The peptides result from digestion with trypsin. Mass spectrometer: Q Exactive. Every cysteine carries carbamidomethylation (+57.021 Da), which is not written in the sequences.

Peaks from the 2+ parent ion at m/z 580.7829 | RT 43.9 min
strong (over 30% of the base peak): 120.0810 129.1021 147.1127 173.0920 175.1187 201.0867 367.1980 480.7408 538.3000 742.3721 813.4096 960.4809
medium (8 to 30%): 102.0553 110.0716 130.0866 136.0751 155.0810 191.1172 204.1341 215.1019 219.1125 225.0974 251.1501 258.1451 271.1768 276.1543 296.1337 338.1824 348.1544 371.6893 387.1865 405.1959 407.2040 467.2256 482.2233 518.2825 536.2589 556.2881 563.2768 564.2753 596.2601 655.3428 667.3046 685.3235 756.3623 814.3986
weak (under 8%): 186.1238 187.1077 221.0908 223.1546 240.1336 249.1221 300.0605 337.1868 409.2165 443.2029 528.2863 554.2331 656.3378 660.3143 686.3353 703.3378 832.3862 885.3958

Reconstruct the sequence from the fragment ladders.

The precursor sits at m/z 580.7829 with charge 2+, so the neutral mass is 1159.551 Da.

From the C-terminus, the y series, with water plus one proton (19.018) as its origin:
y1 147.1127: +128.0949 = K
y2 276.1543: +129.0416 = E
y3 405.1959: +129.0416 = E
y4 518.2825: +113.0866 = L/I
y5 655.3428: +137.0603 = H
y6 742.3721: +87.0293 = S
y7 813.4096: +71.0375 = A
y8 960.4809: +147.0713 = F
From the last y ion to the whole peptide (MH+): 200.08 = a mass that would fit A + E

Reading from the N-terminal end, the b series starts at a proton (1.007):
b2 201.0867: +200.0794 = a mass that would fit A + E
b3 348.1544: +147.0677 = F
b? 756.3623: +408.2079 = an unread stretch
b? 885.3958: +129.0335 = E
MH+ - H2O - last b ion: 257.15 = a mass that would fit E + K, or R + T

Partial sequence: {200.0794}FASHLEEK. L stands for leucine or isoleucine, which have the same mass.

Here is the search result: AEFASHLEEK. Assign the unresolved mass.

The gap of 200.0794 is AE, calculated 200.080.
Calculated mass 1159.551 Da; observed 1159.551 Da.

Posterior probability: 0.99
Explained peaks: 147.1127 is y1, 276.1543 is y2, 405.1959 is y3, 518.2825 is y4, 655.3428 is y5, 742.3721 is y6, 371.6893 is y6^2, 813.4096 is y7, 407.2040 is y7^2, 960.4809 is y8, 480.7408 is y8^2, 201.0867 is b2, 348.1544 is b3, 756.3623 is b7, 885.3958 is b8, 443.2029 is b8^2, 129.1021 is y1-H2O, 130.0866 is y1-NH3, 258.1451 is y2-H2O, 387.1865 is y3-H2O, 536.2589 is y9-H2O^2, 173.0920 is a2, 191.1172 is internal FA-CO, 219.1125 is internal FA, 223.1546 is internal HL-CO, 225.0974 is internal SH, 251.1501 is internal HL, 296.1337 is internal ASH, 338.1824 is internal SHL, 409.2165 is internal ASHL, 467.2256 is internal SHLE, 102.0553 is Imm-E, 110.0716 is Imm-H, 120.0810 is Imm-F